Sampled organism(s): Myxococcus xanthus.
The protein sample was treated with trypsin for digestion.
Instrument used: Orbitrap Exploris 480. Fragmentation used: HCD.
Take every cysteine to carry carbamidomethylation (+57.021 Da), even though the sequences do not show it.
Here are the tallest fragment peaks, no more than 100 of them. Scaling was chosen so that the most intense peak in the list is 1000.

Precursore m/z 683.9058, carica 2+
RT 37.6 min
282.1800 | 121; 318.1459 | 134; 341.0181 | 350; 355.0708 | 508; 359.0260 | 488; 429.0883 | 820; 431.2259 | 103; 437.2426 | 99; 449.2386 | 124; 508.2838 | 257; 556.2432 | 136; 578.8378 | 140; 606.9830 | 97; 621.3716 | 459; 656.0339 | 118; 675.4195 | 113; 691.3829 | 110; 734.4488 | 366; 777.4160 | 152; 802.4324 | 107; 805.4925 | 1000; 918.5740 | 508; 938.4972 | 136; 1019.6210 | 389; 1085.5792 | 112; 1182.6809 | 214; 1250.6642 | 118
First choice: LAYTLALLAVYR, probability 99%
Modified residues: none
Molecular formula: C66H107N15O16
Matched intensity: 48%
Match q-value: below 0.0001
Organism: Myxococcus xanthus
Precursor neutral mass: 1365.797 Da
Ion assignments: 431.2259: b4-H2O, 437.2426: y3, 449.2386: b4, 508.2838: y4, 621.3716: y5, 734.4488: y6, 805.4925: y7, 918.5740: y8, 1019.6210: y9, 1182.6809: y10